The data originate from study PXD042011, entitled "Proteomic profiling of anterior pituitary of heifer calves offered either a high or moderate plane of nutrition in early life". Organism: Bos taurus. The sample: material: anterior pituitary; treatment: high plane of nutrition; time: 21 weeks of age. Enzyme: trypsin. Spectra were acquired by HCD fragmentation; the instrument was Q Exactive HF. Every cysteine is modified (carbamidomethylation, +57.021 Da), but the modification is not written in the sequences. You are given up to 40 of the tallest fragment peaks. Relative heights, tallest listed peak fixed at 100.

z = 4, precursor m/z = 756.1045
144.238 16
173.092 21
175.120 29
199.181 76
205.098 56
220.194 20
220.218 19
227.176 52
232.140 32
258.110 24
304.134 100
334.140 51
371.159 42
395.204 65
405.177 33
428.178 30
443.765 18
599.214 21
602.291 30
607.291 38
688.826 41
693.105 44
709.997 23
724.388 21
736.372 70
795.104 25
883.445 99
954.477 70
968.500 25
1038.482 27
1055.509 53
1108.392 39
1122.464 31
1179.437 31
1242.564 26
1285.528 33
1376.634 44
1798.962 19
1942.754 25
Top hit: RLSTEHSSVSEYPSADGYTAFNNIYGR [90%]
PTMs: none; Monoisotopic mass: 3020.3900 Da; Share of listed intensity explained: 41%; From protein: Epidermal growth factor receptor kinase substrate 8 (EPS8, A0A3Q1M2P8); Species: Bos taurus; Stretches of unproven order: R1-H6, S7-E11, P13-Y18, N22-I24
Annotation:
- 175.120: y1
- 232.140: y2
- 395.204: y3
- 736.372: y6
- 883.445: y7
- 954.477: y8
- 1055.509: y9
- 724.388: b6
- 607.291: b11++
- 1376.634: b12
- 688.826: b12++
- 1038.482: y9-NH3
- 428.178: internal-PSADG